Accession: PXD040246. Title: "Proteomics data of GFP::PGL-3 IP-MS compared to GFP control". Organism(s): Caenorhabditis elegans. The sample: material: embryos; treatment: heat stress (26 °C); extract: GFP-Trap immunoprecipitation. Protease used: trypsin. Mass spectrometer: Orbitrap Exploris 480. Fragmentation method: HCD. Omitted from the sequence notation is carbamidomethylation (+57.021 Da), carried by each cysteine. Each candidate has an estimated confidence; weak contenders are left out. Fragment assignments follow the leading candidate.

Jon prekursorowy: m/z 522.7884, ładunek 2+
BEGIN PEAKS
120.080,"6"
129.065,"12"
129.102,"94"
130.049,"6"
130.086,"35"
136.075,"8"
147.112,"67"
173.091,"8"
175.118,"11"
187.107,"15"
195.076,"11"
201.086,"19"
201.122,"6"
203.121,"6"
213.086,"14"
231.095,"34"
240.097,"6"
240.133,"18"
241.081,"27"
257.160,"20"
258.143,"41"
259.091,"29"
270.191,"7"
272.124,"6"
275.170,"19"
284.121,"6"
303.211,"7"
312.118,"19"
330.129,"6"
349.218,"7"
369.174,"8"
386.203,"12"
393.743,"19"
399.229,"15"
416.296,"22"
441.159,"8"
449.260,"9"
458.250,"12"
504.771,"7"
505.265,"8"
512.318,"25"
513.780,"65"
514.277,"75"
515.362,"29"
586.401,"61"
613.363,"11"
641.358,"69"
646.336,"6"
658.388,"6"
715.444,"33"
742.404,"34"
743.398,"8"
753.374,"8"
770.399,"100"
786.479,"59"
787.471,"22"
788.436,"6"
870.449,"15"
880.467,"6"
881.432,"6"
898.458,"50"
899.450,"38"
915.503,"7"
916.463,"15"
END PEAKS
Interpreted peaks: y(1) (147.11) | y(2) (275.17) | y(5) (646.34) | b(2) (270.19) | b(3) (399.23) | b(4) (512.32) | b(5) (641.36) | b(6) (770.40) | b(7) (898.46) | y(1)-H2O (129.10) | y(1)-NH3 (130.09) | y(2)-H2O (257.16) | y(2)-NH3 (258.14) | y(3)-H2O (386.20) | y(7)-H2O (870.45) | b(6)-NH3 (753.37) | b(7)-NH3 (881.43) | a(5) (613.36) | a(6) (742.40) | precursor-H2O^2+ (513.78) | precursor-NH3^2+ (514.28) | EE-CO internal (231.10) | EE-H2O internal (241.08) | EE internal (259.09)
Best candidate: RLEIEEQK
Assignment confidence: almost certain, 98%
PTMs: none; Formula: C44H77N13O16; Theoretical neutral mass: 1043.5611 Da; Intensity explained: 60%; Measured neutral mass: 1043.562 Da